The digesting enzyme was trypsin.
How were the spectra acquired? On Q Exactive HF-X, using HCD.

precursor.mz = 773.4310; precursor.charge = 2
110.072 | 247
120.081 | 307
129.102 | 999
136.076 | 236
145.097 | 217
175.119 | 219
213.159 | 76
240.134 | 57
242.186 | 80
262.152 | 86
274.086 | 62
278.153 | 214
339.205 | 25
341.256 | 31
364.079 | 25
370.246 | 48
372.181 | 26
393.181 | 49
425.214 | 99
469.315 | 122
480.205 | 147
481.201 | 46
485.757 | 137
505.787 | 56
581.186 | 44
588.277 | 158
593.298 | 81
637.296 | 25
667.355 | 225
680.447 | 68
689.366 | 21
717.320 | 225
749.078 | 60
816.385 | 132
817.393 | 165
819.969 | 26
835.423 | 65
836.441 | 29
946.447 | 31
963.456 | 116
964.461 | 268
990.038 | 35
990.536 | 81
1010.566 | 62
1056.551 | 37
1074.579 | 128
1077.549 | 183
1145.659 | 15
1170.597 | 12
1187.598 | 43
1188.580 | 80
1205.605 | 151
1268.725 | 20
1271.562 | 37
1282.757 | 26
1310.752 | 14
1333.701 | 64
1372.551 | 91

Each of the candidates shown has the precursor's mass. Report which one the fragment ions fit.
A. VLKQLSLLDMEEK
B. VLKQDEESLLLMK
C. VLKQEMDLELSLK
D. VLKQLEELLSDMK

Selected: D, VLKQLEELLSDMK. Matched ions (b and y): 8 for A, 9 for B, 7 for C and 14 for D.

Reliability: secure, 99%
Peak identities: 129.102 y1-H2O+ | 213.159 b2+ | 278.153 y2+ | 341.256 b3+ | 370.246 int. LKQ | 393.181 y3+ | 469.315 b4+ | 480.205 y4+ | 593.298 y5+ | 667.355 y11++ | 835.423 y7+ | 946.447 y8-H2O+ | 964.461 y8+ | 1077.549 y9+ | 1187.598 y10-H2O+ | 1188.580 y10-NH3+ | 1205.605 y10+ | 1268.725 b11+ | 1333.701 y11+